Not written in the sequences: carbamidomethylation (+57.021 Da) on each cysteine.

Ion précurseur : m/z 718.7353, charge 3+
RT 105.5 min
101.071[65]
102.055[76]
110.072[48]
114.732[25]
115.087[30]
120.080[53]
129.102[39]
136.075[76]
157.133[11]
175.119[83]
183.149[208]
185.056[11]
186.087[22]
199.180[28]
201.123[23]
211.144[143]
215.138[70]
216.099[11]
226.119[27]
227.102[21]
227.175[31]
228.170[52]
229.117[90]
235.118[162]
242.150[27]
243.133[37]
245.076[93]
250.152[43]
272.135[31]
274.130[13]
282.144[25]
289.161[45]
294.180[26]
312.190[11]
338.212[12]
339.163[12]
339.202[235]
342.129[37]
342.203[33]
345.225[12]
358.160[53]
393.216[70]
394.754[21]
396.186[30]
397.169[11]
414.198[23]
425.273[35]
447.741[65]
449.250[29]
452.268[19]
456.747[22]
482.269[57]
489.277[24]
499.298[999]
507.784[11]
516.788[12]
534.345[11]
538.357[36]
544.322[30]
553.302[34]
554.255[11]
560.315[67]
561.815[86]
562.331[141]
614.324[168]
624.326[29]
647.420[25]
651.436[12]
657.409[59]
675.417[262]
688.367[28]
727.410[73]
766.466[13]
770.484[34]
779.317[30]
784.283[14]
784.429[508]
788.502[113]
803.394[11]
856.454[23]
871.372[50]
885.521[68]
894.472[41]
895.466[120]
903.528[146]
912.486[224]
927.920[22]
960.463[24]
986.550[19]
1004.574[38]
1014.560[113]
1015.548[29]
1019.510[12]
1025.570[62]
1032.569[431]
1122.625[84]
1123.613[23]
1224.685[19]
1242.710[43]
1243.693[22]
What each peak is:
101.07 → immonium Q
102.06 → immonium E
110.07 → immonium H
175.12 → y1
183.15 → internal PL-CO
186.09 → internal QG
199.18 → internal LL-CO
201.12 → internal LD-CO
211.14 → internal PL
215.14 → internal TL
227.10 → internal EP
227.18 → internal LL
229.12 → internal LD
235.12 → b2
242.15 → internal LQ
245.08 → internal DE
250.15 → y4++
272.14 → y2-NH3
289.16 → y2
294.18 → internal PTL-H2O
312.19 → internal PTL
338.21 → b6++
339.20 → internal PLQ
342.13 → internal DEP
342.20 → internal ILD
358.16 → internal LDE
394.75 → b7++
414.20 → internal QGLD
425.27 → internal PTLL
447.74 → y8-H2O++
449.25 → b4
452.27 → b8++
456.75 → y8++
482.27 → y4-NH3
499.30 → y4
507.78 → b9-H2O++
516.79 → b9++
538.36 → internal PTLLI
544.32 → b5-H2O
553.30 → y10-NH3++
561.82 → y10++
562.33 → b5
614.32 → y5
647.42 → a6
657.41 → b6-H2O
675.42 → b6
727.41 → y6
770.48 → b7-H2O
784.43 → y7
788.50 → b7
885.52 → b8-H2O
894.47 → y8-H2O
895.47 → y8-NH3
903.53 → b8
912.49 → y8
1004.57 → a9
1014.56 → b9-H2O
1025.57 → y9
1032.57 → b9
1122.63 → y10
1224.69 → b11-H2O
1242.71 → b11
Peptide: HPTLLILDEPLQGLDPLNR
Assignment confidence: 0.99
Share of listed intensity explained: 85% | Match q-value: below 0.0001 | Protein match: ABC transporter ATP-binding protein ModF (modF, P31060) | Order not shown by the fragments: H1-P2, T3-L4, P16-L17

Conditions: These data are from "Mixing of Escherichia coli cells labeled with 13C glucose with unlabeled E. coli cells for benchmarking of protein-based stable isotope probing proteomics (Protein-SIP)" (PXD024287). The biological material was derived from Escherichia coli. Sample details: strain: K-12; material: cell pellet; medium: M9 minimal medium with glucose. The protein sample was treated with trypsin for digestion. How were the spectra acquired? On Q Exactive Plus, using HCD.